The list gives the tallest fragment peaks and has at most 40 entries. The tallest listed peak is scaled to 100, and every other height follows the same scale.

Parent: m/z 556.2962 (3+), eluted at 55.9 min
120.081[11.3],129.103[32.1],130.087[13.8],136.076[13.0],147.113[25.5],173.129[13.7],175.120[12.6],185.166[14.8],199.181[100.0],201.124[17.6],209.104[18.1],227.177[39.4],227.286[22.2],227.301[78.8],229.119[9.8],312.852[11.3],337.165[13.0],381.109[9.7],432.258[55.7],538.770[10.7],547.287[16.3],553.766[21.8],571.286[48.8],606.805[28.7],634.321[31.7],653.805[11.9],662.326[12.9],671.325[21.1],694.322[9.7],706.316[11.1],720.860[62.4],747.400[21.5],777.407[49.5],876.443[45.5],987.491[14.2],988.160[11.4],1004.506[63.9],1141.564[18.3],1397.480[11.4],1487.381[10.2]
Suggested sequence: ILVEAHQELSDGSIR
How sure: 99%
Formula: C71H119N21O25
Calculated mass: 1665.8686 Da
Mass error: -1.1 ppm
Matched intensity: 67%
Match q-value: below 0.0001
Ion assignments:
120.081[11.3] unassigned,129.103[32.1] unassigned,130.087[13.8] unassigned,136.076[13.0] unassigned,147.113[25.5] unassigned,173.129[13.7] internal LS-28,175.120[12.6] y1,185.166[14.8] unassigned,199.181[100.0] a2,201.124[17.6] internal LS,209.104[18.1] internal AH,227.177[39.4] b2,227.286[22.2] unassigned,227.301[78.8] unassigned,229.119[9.8] internal VE,312.852[11.3] unassigned,337.165[13.0] internal AHQ,381.109[9.7] unassigned,432.258[55.7] y4,538.770[10.7] unassigned,547.287[16.3] y5,553.766[21.8] unassigned,571.286[48.8] y10^2,606.805[28.7] y11^2,634.321[31.7] y6,653.805[11.9] unassigned,662.326[12.9] y12-18^2,671.325[21.1] y12^2,694.322[9.7] unassigned,706.316[11.1] unassigned,720.860[62.4] y13^2,747.400[21.5] y7,777.407[49.5] y14^2,876.443[45.5] y8,987.491[14.2] unassigned,988.160[11.4] unassigned,1004.506[63.9] y9,1141.564[18.3] y10,1397.480[11.4] unassigned,1487.381[10.2] unassigned

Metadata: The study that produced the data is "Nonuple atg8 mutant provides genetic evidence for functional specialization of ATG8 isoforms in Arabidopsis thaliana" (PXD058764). The sample was obtained from Arabidopsis thaliana. The peptides come from proteins digested with trypsin. Which instrument and fragmentation? Orbitrap Exploris 480 and HCD.